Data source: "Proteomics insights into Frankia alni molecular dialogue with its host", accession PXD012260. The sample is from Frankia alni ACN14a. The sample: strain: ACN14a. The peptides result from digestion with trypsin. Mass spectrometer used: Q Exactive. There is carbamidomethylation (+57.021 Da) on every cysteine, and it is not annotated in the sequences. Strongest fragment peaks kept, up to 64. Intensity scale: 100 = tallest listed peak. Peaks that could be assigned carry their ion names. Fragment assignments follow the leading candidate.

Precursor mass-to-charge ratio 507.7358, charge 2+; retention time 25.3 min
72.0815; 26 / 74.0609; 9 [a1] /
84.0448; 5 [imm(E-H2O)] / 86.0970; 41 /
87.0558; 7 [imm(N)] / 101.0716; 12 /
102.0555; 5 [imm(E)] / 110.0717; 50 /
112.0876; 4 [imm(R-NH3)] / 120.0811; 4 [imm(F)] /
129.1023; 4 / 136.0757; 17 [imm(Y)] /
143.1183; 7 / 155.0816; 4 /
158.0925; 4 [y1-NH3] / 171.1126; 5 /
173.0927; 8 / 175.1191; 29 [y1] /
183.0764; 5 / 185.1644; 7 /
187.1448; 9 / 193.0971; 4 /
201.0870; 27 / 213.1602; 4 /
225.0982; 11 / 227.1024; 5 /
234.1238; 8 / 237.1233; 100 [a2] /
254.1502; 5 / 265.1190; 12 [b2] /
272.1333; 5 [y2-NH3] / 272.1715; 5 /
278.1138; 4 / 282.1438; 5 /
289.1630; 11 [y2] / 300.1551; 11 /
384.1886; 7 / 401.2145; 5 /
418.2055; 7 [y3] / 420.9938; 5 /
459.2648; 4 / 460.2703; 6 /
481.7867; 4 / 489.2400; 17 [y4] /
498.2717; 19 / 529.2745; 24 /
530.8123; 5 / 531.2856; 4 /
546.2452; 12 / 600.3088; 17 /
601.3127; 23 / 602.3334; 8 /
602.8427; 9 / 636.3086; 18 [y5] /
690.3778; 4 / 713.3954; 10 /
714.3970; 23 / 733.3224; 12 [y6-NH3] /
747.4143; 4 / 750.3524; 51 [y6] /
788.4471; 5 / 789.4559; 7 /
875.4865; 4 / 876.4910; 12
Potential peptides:
#1 TYNFAENR	near certain, 99%
Modifications: none
Theoretical neutral mass: 1013.4567 Da
Explained intensity: 39%
Bonds covered: 6 of 7
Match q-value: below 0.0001
From protein: Peptide chain release factor 1 (prfA, Q0RDA0)
Residues: 313-320
Taxon: Frankia alni
Observed mass: 1013.457 Da
Residues the ladder does not order: T1-Y2